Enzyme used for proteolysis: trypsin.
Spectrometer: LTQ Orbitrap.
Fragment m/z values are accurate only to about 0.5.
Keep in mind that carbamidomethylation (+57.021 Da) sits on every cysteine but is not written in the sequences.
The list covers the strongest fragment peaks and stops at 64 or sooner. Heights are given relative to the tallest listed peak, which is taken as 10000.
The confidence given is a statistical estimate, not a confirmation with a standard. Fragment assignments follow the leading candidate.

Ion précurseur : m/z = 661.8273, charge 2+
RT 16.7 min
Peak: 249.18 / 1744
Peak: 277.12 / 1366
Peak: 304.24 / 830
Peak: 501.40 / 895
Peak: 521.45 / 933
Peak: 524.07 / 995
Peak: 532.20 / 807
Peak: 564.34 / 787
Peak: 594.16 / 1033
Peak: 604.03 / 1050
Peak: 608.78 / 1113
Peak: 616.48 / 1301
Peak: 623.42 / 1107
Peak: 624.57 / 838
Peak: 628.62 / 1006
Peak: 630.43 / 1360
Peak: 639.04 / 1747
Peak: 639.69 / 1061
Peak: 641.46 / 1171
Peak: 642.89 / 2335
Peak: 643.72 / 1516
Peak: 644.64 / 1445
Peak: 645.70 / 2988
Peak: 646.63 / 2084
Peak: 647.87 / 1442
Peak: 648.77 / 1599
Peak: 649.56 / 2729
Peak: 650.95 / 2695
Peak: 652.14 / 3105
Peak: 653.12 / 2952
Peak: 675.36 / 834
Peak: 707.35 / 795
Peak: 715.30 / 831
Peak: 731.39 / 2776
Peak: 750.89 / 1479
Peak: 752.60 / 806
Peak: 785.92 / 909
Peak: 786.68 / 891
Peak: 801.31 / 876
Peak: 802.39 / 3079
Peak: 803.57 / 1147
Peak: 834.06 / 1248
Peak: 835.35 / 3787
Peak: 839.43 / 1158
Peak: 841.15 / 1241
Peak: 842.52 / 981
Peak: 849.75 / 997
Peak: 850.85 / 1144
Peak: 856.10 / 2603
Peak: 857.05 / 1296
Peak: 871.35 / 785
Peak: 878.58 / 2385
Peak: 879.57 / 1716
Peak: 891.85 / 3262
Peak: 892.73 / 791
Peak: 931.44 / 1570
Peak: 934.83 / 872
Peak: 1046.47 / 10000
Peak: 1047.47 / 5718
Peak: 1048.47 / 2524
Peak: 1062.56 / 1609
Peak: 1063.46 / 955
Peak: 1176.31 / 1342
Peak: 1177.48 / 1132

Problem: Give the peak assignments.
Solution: 501.40: y4, 616.48: y5, 731.39: y6, 802.39: y7, 931.44: y8, 1046.47: y9, 277.12: b2, 707.35: b6, 249.18: a2, 564.34: a5, 803.57: y7 iso1, 1047.47: y9 iso1

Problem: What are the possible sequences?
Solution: YIDEADDLLQK
Posterior probability: 0.99
Not ruled out: nothing close